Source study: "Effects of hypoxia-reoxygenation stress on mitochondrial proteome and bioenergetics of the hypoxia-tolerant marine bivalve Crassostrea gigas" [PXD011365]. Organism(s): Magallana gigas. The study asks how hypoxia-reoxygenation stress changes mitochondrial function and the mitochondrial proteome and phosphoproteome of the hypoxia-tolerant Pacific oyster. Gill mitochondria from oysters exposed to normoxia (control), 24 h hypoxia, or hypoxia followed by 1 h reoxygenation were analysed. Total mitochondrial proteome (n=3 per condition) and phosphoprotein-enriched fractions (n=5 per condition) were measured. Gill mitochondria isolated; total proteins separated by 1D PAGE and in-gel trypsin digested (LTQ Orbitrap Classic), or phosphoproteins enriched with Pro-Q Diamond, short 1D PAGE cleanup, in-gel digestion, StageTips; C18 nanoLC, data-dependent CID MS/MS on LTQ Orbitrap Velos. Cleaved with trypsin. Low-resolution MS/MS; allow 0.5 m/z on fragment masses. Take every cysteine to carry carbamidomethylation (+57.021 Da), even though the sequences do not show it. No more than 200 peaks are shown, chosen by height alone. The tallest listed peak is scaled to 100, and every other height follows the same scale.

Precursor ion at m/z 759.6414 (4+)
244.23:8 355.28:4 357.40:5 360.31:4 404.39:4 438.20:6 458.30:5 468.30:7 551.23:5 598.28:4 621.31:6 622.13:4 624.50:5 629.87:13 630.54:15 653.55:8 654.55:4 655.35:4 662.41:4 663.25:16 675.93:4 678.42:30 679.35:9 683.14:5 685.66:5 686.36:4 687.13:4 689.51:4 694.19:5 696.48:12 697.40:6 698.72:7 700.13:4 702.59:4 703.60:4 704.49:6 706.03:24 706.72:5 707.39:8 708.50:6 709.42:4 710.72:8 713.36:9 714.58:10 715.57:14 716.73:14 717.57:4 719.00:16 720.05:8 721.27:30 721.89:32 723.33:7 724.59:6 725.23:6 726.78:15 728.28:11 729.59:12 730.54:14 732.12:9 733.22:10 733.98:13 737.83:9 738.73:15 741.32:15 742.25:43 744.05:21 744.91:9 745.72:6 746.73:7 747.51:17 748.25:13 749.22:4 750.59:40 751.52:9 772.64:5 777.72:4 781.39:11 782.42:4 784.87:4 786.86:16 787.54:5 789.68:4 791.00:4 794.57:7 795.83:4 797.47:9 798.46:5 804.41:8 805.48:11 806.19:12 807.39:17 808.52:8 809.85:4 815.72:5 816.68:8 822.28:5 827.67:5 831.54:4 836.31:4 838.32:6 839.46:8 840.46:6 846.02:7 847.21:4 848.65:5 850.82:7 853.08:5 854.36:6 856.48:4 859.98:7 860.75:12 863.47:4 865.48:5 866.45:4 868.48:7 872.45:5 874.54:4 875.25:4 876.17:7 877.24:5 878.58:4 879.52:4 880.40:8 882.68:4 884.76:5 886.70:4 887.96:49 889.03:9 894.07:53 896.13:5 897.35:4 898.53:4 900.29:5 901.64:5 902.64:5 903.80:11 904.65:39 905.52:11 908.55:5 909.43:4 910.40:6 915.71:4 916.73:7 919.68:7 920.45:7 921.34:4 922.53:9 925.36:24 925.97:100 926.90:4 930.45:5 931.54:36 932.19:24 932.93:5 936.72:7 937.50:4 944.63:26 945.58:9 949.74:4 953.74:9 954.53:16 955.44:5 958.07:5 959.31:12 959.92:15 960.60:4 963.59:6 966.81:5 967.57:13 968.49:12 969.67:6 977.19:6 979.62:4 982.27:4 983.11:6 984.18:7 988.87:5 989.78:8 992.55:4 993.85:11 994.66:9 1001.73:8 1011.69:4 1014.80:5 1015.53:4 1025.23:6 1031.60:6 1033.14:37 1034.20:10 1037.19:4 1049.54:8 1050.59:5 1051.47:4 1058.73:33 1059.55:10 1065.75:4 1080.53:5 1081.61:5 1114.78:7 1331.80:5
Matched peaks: y2 +PK 244.23 | y4 +TI 458.30 | y5 +Y 621.31 | y6 +G 678.42 | y7 +E 807.39 | y9 +EL 1049.54 | y15(2+) 860.75 | y20(3+) 733.22 | b7 839.46 | b17(2+) 944.63 | b18(3+) +V 663.25 | b19(2+) +E 1058.73 | b24(3+) 894.07 | b25(3+) +I 931.54 | b8-18 922.53 | y6 M+1 679.35 | y7 M+1 808.52 | y9 M+1 1050.59
Top hit: YQSHLPLTAPHANLSQEVELEGYTIPK (prob. 0.99)
Molecular formula: C137H211N35O43; Precursor error: -1.2 ppm; Share of listed intensity explained: 16%; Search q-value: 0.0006; Precursor neutral mass: 3034.536 Da; Order taken from the database: Y1-L7, T8-A12, N13-E17, P26-K27